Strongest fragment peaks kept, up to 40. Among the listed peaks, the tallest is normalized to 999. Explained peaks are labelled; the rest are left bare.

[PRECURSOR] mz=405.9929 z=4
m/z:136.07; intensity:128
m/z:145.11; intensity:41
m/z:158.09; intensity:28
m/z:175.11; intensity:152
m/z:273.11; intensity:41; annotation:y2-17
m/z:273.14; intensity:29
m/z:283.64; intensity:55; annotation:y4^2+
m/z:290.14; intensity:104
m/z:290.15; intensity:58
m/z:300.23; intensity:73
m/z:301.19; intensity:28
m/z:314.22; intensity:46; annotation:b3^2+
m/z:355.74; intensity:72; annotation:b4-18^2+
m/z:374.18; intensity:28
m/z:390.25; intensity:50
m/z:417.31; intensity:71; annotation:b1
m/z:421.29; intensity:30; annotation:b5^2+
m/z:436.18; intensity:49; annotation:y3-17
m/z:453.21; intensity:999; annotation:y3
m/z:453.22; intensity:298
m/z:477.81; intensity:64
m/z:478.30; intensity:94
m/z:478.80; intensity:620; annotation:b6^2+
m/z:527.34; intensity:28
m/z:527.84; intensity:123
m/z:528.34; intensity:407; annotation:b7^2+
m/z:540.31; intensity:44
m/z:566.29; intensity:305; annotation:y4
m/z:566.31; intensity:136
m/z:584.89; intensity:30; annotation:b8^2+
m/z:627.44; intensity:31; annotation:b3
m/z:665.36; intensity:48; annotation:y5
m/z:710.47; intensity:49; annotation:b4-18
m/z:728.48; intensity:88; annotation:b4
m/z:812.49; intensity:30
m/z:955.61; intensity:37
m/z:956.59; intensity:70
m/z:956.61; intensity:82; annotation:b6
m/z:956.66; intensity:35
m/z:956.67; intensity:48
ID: (+144.10)-K(+144.10)PLTLDVIYDR
Confidence in the match: 99%
Alternatives: none
PTMs: an iTRAQ 4-plex tag on the N-terminus and an iTRAQ 4-plex tag on K1 | Molecular formula: C69[13C]6H125N17[15N]2O20 | Calculated monoisotopic mass: 1619.9490 Da | Precursor error: -4.0 ppm | Cleavages seen: 7 of 10 | Order taken from the database: P2-L3, Y9-R11

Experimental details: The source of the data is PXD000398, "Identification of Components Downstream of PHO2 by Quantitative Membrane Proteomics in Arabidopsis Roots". The sample was sourced from Arabidopsis thaliana. Sample details: material: root; fraction: SCX fraction 48. The proteins were cleaved with trypsin. Recorded on TripleTOF 5600.